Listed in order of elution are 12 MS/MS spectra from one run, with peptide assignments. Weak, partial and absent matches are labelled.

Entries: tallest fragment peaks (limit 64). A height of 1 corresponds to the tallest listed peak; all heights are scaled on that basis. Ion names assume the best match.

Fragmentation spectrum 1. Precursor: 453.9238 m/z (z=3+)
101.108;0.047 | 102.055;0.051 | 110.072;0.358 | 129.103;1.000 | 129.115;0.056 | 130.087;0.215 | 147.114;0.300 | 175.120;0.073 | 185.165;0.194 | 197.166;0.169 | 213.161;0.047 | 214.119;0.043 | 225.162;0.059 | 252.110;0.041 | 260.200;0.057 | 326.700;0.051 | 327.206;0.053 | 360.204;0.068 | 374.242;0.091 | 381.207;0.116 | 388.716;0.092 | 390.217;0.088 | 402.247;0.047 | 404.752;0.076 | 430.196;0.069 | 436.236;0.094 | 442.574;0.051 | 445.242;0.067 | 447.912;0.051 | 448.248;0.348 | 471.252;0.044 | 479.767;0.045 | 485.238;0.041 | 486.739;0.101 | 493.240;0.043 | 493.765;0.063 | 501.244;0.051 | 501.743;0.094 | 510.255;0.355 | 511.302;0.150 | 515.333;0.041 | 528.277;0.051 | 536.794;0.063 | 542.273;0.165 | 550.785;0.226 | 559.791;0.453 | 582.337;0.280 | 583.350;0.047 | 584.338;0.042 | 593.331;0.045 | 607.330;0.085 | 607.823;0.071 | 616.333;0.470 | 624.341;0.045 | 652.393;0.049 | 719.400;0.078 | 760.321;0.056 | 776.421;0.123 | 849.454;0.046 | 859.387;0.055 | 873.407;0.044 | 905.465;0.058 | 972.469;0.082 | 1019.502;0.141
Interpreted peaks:
147.114 y1
260.200 y2
374.242 y3
511.302 y4
582.337 y5
719.400 y6
360.204 y6++
776.421 y7
388.716 y7++
905.465 y8
1019.502 y9
510.255 y9++
559.791 y10++
616.333 y11++
584.338 b5
849.454 b8
493.765 b9++
550.785 b10++
607.330 b11++
129.103 y1-H2O
130.087 y1-NH3
501.743 y9-NH3++
607.823 y11-NH3++
225.162 b2-NH3
624.341 b6-NH3
381.207 b7-NH3++
542.273 b10-NH3++
101.108 a1
448.248 parent-NH3+++
185.165 LV-CO internal
213.161 LV internal
214.119 VN internal
252.110 HN internal
327.206 LVN internal
436.236 AHNI internal
102.055 E immonium
110.072 H immonium
Top hit: KLVNEGHAHNIK
ID confidence: very strong
Mods: none
Protein's organism: Acididesulfobacillus acetoxydans
Observed mass: 1358.750 Da

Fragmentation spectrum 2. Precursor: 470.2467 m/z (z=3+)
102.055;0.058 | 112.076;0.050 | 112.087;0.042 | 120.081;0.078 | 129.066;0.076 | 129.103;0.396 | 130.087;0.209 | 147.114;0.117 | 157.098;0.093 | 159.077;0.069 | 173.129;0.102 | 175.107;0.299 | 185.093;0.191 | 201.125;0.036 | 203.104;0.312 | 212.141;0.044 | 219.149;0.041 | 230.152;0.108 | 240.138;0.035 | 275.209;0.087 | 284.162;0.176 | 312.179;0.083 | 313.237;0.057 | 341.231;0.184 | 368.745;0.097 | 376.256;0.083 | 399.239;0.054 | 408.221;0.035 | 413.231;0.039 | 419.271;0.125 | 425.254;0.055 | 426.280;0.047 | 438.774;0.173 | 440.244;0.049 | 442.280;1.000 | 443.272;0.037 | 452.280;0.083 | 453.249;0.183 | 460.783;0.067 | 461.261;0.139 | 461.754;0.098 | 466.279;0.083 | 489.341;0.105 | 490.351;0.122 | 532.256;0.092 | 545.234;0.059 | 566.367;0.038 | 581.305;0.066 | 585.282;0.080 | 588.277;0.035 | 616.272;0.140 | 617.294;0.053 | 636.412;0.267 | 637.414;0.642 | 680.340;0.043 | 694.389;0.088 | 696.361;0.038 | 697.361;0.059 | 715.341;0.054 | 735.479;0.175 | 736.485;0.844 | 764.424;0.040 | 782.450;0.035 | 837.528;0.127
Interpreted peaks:
147.114 y1
466.279 y3
581.305 y4
694.389 y5
545.234 b5
616.272 b6
715.341 b7
129.103 y1-H2O
130.087 y1-NH3
588.277 a6
112.087 R-NH3 immonium
Top hit: RDGDTAVIDYRK
ID confidence: strong
Mods: none
Protein's organism: Acididesulfobacillus acetoxydans
Observed mass: 1407.718 Da
Likely co-fragmented peptide: TTVFLTKK, charge 2, m/z 469.29; its peaks: b2 203.104, y2 275.209, y3 376.256, y4 489.341, y5 636.412, y6 735.479

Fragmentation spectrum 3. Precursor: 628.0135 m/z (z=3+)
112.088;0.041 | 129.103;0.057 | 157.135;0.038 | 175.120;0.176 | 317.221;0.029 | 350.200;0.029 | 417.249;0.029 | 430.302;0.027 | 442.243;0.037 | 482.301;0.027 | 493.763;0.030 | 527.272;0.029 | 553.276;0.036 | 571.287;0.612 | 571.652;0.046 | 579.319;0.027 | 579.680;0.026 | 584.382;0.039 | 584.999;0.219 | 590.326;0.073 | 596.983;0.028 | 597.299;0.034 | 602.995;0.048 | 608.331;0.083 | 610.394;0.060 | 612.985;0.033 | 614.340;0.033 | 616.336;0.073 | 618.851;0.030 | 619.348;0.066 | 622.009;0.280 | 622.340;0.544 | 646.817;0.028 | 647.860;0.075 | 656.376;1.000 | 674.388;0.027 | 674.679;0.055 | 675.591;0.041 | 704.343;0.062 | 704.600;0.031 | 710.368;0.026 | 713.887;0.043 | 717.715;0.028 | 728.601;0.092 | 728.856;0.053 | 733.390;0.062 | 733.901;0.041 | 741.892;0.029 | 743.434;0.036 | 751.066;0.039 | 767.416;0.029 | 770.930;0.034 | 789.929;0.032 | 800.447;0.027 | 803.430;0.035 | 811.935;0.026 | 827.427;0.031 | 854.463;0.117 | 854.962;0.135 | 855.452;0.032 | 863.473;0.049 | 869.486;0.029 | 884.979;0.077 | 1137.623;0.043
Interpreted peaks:
175.120 y1
417.249 y3
674.388 y5
803.430 y6
656.376 y11++
713.887 y12++
584.999 y15+++
571.287 b5
767.416 b7
733.390 b13++
789.929 b14++
854.463 b15++
647.860 y11-NH3++
553.276 b5-H2O
622.009 parent-H2O+++
622.340 parent-NH3+++
442.243 GRLD internal
112.088 R-NH3 immonium
854.962 b15++ isotope
Top hit: EGRLDPVVGREKEIER
ID confidence: very strong
Mods: none
Protein's organism: Acididesulfobacillus acetoxydans
Observed mass: 1881.019 Da

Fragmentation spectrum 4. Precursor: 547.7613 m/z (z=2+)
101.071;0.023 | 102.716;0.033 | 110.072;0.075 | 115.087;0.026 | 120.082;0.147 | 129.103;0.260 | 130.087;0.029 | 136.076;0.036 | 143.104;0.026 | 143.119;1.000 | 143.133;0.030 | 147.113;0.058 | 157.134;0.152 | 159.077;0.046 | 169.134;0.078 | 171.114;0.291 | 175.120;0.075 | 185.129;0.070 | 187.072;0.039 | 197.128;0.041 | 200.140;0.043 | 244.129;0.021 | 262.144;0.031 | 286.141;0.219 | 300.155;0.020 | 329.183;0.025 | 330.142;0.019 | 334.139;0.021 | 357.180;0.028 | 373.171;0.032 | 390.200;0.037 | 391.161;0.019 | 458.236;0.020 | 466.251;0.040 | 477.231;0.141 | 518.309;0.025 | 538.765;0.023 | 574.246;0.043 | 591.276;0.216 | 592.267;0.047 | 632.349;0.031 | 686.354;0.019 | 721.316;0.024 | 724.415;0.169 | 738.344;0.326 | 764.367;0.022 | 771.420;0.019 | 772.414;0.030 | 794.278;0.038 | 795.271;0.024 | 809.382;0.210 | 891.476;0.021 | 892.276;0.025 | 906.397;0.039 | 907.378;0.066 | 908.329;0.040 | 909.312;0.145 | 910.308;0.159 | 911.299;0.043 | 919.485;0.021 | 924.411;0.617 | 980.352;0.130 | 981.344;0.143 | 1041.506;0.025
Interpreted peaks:
147.113 y1
262.144 y2
390.200 y3
477.231 y4
591.276 y5
738.344 y6
809.382 y7
924.411 y8
171.114 b2
286.141 b3
357.180 b4
129.103 y1-H2O
130.087 y1-NH3
244.129 y2-H2O
373.171 y3-NH3
574.246 y5-NH3
721.316 y6-NH3
906.397 y8-H2O
907.378 y8-NH3
143.119 a2
329.183 a4
159.077 DA-CO internal
187.072 DA internal
300.155 IDA internal
330.142 NSQ internal
334.139 DAF internal
101.071 Q immonium
120.082 F immonium
Top hit: GIDAFNSQDK
ID confidence: very strong
Mods: none
Protein's organism: Acididesulfobacillus acetoxydans
Observed mass: 1093.508 Da

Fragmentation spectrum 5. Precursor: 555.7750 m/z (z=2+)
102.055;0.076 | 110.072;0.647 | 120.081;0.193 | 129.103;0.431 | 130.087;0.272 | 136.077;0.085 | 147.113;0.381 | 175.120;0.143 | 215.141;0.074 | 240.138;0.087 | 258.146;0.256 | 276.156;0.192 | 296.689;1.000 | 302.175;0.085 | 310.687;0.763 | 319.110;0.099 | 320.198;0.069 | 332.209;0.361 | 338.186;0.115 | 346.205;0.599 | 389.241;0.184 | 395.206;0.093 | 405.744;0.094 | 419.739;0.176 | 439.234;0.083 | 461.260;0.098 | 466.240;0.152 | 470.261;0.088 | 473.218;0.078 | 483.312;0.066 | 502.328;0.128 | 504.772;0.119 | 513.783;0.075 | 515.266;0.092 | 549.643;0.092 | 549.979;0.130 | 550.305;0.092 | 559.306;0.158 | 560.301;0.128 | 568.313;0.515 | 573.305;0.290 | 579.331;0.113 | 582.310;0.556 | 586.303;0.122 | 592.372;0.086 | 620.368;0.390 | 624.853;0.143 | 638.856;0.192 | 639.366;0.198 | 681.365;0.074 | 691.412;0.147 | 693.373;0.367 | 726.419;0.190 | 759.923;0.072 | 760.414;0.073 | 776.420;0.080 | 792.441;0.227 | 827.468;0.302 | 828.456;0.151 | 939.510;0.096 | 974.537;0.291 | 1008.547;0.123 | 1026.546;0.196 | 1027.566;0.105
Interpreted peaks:
175.120 y1
338.186 y2
395.206 y3
466.240 y4
579.331 y5
693.373 y6
792.441 y7
319.110 b3
136.077 Y immonium
Top hit: GNM[Oxidation]VNLAGYR
ID confidence: strong
Mods: oxidation on M3
Protein's organism: Acididesulfobacillus acetoxydans
Observed mass: 1109.535 Da
Likely co-fragmented peptide: IVRNHAFTSHILEK, charge 3, m/z 555.65; its peaks: y1 147.113, y2 276.156, y3 389.241, y4 502.328, b5 620.368, y6 726.419, y7 827.468, y8 974.537

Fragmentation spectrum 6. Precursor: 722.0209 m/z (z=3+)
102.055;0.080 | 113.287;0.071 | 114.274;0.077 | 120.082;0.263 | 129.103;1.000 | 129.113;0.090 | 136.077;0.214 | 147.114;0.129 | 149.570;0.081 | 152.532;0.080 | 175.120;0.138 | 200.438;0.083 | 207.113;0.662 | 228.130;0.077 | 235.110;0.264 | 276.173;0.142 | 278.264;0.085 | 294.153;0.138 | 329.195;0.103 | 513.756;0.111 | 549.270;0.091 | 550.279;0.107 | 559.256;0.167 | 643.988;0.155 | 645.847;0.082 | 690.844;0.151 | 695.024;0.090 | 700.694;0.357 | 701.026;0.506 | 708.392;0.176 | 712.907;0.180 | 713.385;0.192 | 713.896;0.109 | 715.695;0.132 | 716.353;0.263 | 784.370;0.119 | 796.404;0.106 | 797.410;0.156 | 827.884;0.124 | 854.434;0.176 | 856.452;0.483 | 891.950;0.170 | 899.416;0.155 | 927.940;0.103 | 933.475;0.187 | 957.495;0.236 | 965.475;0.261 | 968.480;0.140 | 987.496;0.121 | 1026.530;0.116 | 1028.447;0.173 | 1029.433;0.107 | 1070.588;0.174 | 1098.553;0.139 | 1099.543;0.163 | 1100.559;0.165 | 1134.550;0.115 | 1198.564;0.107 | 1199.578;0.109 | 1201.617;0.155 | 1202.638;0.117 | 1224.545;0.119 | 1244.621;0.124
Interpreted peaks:
147.114 y1
294.153 y2
784.370 y6
899.416 y7
1028.447 y8
1198.564 y10
827.884 y14++
891.950 y15++
965.475 y16++
643.988 y16+++
235.110 b2
690.844 b12++
797.410 b14++
854.434 b15++
129.103 y1-H2O
1134.550 y10-CH4SO
207.113 a2
700.694 parent-CH4SO+++
716.353 parent-NH3+++
102.055 E immonium
120.082 F immonium
136.077 Y immonium
701.026 parent-CH4SO+++ isotope
1199.578 y10 isotope
Top hit: SFFKEQAKGLEDVNNYM[Oxidation]K
ID confidence: very strong
Mods: oxidation on M17
Protein's organism: Acididesulfobacillus acetoxydans
Observed mass: 2163.041 Da

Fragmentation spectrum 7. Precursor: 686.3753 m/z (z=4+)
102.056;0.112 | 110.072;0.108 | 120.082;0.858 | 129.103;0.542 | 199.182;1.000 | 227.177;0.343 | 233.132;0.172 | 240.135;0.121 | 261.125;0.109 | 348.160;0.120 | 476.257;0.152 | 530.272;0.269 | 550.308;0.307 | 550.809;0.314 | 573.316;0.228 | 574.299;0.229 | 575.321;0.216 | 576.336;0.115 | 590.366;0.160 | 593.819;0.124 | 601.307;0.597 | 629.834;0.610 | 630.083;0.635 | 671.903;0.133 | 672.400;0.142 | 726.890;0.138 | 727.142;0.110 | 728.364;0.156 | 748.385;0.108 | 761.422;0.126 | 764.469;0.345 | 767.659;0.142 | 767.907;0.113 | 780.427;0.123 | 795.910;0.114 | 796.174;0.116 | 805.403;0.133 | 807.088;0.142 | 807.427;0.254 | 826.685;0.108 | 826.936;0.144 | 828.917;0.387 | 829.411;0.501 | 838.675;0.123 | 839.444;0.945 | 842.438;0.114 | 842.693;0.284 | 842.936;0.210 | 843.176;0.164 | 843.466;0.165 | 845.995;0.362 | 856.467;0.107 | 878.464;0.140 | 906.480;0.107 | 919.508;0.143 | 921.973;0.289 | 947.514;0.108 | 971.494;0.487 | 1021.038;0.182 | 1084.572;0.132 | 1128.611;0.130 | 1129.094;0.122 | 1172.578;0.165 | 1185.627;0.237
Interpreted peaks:
728.364 y6
856.467 y7
971.494 y8
1084.572 y9
1185.627 y10
828.917 y15++
878.464 y16++
921.973 y17++
1021.038 y19++
1128.611 y21++
807.088 y22+++
839.444 y23+++
629.834 y23++++
227.177 b2
129.103 y1-H2O
199.182 a2
348.160 PYS internal
476.257 PYSK internal
575.321 PYSKV internal
102.056 E immonium
110.072 H immonium
630.083 y23++++ isotope
807.427 y22+++ isotope
829.411 y15++ isotope
Top hit: IIPYSKVVSVGDDAITIDKESHVEK
ID confidence: strong
Mods: none
Protein's organism: Acididesulfobacillus acetoxydans
Observed mass: 2741.472 Da

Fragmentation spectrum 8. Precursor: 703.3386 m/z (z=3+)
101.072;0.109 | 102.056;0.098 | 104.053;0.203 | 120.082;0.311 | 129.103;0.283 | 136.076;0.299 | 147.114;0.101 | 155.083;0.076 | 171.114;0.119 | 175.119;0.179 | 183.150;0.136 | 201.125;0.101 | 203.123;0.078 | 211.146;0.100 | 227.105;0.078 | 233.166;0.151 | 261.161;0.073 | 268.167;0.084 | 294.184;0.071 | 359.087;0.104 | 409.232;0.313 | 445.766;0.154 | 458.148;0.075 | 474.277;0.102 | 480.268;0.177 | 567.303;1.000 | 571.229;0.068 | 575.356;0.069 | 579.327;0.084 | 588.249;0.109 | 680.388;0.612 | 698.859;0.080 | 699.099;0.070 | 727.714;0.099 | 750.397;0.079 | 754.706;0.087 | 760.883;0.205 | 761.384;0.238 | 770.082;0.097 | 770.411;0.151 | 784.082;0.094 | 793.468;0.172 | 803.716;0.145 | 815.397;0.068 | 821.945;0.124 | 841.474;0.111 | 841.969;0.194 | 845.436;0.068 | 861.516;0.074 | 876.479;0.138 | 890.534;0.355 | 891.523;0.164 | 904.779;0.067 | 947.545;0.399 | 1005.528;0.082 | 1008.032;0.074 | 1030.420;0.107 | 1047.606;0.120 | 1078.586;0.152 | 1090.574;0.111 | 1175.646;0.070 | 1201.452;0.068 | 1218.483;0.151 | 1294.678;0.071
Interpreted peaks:
175.119 y1
409.232 y3
480.268 y4
567.303 y5
680.388 y6
793.468 y7
890.534 y8
445.766 y8++
947.545 y9
474.277 y9++
1078.586 y10
1294.678 y12
760.883 y14++
171.114 b2
588.249 b6
1030.420 b10
1218.483 b12
571.229 b6-NH3
1201.452 b12-NH3
155.083 GP internal
183.150 PL-CO internal
201.125 IS internal
211.146 PL internal
227.105 PE internal
268.167 GPL internal
102.056 E immonium
104.053 M immonium
761.384 y14++ isotope
Top hit: LGNGMDPESEMGPLISAPHR
ID confidence: very strong
Mods: none
Protein's organism: Acididesulfobacillus acetoxydans
Observed mass: 2106.994 Da

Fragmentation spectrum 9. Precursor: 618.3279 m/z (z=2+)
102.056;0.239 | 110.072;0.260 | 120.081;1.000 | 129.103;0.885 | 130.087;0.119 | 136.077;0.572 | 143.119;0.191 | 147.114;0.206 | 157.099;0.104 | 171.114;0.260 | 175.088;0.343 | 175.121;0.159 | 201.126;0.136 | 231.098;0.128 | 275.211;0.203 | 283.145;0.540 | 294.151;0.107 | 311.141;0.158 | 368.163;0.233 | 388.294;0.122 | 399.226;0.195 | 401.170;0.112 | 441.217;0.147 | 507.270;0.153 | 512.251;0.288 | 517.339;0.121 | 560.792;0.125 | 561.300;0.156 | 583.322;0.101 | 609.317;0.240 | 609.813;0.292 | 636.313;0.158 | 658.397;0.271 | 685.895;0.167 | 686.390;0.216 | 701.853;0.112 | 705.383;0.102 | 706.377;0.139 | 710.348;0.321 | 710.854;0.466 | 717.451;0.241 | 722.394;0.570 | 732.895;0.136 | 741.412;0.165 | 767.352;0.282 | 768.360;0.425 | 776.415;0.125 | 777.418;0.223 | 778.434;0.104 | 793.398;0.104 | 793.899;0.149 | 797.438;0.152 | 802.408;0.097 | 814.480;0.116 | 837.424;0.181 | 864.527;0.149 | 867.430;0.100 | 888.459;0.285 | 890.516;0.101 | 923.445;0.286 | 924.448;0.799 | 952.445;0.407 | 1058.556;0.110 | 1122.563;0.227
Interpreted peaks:
147.114 y1
294.151 y2
441.217 y3
512.251 y4
722.394 y6
837.424 y7
952.445 y8
1122.563 y10
171.114 b2
399.226 b4
129.103 y1-H2O
130.087 y1-NH3
658.397 y6-CH4SO
1058.556 y10-CH4SO
706.377 b7-H2O
777.418 b8-H2O
143.119 a2
609.317 parent-H2O++
609.813 parent-NH3++
401.170 GIDD internal
120.081 F immonium
Top hit: LGIDDPIAFM[Oxidation]K
ID confidence: very strong
Mods: oxidation on M10
Protein's organism: Acididesulfobacillus acetoxydans
Observed mass: 1234.641 Da
Likely co-fragmented peptide: FYGVMEGQFR, charge 2, m/z 617.29; its peaks: y1 175.121, b2 311.141, b3 368.163, y4 507.270, y5 636.313, y6 767.352, y8 923.445

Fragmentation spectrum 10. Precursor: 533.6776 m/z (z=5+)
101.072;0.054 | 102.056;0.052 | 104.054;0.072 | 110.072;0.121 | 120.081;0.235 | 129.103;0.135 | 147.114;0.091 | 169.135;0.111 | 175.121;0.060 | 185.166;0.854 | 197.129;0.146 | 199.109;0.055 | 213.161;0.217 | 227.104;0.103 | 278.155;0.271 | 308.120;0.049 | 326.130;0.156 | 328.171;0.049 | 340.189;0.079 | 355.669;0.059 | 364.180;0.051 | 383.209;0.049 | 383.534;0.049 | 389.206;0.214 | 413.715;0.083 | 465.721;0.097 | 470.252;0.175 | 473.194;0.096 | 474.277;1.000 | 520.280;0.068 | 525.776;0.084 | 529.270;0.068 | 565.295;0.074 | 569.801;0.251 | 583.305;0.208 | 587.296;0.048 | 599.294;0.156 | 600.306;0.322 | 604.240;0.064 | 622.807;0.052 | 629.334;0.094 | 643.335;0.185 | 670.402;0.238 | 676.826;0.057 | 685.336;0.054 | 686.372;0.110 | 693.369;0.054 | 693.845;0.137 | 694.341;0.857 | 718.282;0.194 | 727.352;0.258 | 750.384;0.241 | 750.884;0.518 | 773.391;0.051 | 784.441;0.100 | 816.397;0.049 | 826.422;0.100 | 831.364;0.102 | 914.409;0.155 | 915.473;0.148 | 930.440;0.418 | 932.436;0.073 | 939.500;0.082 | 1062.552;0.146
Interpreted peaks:
175.121 y1
470.252 y4
599.294 y5
727.352 y6
364.180 y6++
826.422 y7
413.715 y7++
939.500 y8
583.305 y10++
389.206 y10+++
686.372 b7
569.801 b11++
643.335 b12++
750.384 b14++
355.669 y6-NH3++
525.776 y9-H2O++
383.209 b8-H2O++
340.189 PEL internal
101.072 Q immonium
102.056 E immonium
110.072 H immonium
120.081 F immonium
Top hit: IGAGHLHPHFAFVDPELVQESHAR
ID confidence: strong
Mods: none
Protein's organism: Acididesulfobacillus acetoxydans
Observed mass: 2663.352 Da
Likely co-fragmented peptide: VIGMHFMNPVPVMK, charge 3, m/z 533.95; its peaks: y1 147.114, b2 213.161, y2 278.155, y4 474.277, y6 670.402, y7 784.441, b7 816.397, b8 930.440, y9 1062.552

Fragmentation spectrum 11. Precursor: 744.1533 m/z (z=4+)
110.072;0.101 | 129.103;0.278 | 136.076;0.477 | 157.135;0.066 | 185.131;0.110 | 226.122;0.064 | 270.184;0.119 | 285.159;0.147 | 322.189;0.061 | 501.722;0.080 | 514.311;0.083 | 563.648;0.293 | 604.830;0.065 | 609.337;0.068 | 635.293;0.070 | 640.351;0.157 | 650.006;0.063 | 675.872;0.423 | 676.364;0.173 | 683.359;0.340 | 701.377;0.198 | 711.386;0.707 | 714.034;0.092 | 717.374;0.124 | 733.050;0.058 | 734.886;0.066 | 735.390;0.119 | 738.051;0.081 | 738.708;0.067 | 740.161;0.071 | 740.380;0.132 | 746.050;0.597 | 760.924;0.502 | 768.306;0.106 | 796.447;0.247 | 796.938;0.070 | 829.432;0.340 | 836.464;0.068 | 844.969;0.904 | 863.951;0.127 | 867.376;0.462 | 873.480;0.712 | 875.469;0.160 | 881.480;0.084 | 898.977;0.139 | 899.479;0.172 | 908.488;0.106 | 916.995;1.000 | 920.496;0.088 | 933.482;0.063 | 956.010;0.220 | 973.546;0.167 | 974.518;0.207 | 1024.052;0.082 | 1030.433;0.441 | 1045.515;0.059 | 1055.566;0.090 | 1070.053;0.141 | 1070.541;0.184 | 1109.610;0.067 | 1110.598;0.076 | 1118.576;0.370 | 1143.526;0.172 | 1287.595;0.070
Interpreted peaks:
609.337 y5
1109.610 y10
676.364 y12++
898.977 y16++
1070.053 y19++
1118.576 y20++
746.050 y20+++
270.184 b3
129.103 a2
136.076 Y immonium
899.479 y16++ isotope
Top hit: GVIANGILPPNMPGYKQNPAGFKYDLAK
ID confidence: weak
Observed mass: 2972.584 Da
Likely co-fragmented peptide: MGHPESEVYLSGPAVAAASAVRGEISHPR, charge 4, m/z 744.63; its peaks: b7 768.306, b8 867.376, b9 1030.433, b10 1143.526

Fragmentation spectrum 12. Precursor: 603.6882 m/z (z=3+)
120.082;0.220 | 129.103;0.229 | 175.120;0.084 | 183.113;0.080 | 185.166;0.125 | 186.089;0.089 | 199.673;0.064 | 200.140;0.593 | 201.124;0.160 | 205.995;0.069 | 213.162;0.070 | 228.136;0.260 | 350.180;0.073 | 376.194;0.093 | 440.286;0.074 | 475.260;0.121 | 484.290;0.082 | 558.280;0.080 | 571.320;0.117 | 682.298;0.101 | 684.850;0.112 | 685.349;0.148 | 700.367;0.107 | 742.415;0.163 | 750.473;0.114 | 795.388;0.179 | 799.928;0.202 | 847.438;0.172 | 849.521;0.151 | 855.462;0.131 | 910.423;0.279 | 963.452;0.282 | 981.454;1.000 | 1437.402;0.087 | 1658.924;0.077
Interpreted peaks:
175.120 y1
571.320 y5
700.367 y6
847.438 y7
750.473 b7
849.521 b8
120.082 F immonium
Top hit: RQLAPAIVLFEVEAPR
ID confidence: strong
Mods: none
Protein's organism: Acididesulfobacillus acetoxydans
Observed mass: 1808.043 Da

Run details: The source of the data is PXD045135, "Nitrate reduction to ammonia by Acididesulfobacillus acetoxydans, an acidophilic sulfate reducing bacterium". The biological material was derived from Acididesulfobacillus acetoxydans. Conditions of this sample: strain: DSM 29876; material: cells; medium: anoxic basal medium with glycerol and yeast extract; time: mid-exponential phase; treatment: sulfate as electron acceptor (20 mM sulfate). Cleaved with trypsin. Acquired on Orbitrap Exploris 480 with HCD.